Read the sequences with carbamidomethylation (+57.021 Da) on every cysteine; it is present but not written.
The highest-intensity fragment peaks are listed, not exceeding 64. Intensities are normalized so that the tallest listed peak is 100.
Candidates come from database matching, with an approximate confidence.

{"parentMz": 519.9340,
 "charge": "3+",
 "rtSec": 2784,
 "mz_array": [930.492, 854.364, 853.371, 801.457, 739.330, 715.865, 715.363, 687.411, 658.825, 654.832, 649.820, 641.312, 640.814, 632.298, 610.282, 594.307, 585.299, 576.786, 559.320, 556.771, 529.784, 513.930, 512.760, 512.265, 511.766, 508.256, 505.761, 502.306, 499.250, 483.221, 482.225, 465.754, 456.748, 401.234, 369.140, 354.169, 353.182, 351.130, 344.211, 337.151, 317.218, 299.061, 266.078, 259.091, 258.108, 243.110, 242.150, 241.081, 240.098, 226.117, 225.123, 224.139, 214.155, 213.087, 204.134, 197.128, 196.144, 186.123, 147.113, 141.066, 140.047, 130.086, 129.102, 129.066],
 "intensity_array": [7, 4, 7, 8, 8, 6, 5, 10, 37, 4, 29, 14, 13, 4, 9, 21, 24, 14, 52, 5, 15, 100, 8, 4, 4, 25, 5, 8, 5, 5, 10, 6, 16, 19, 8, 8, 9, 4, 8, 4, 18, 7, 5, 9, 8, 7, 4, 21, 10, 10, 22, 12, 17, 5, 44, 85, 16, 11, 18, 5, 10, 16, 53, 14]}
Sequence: QQLEEQQLVTEGR
ID confidence: 60%
Next best: RGVDEPLNESGISGK, probability 5%; something else, probability 35%
The fragments do not clearly separate these candidates.
Fragment annotation for the leading candidate: 240.098 = b(2)-NH3 | 353.182 = b(3)-NH3 | 456.748 = y(8)-H2O(2+) | 465.754 = y(8)(2+) | 482.225 = b(4)-NH3 | 499.250 = b(4) | 513.930 = precursor-H2O(3+) | 610.282 = b(5)-H2O | 715.363 = y(12)(2+) | 715.865 = y(12)(2+) 13C | 739.330 = b(6)-NH3 | 930.492 = y(8)

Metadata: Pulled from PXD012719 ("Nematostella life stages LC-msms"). Organism of origin: Nematostella vectensis. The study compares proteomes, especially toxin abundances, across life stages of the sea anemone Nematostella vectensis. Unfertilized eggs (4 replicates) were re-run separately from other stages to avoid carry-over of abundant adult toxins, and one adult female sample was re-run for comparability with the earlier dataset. Enzyme: trypsin. MS instrument: Q Exactive | fragmentation: HCD.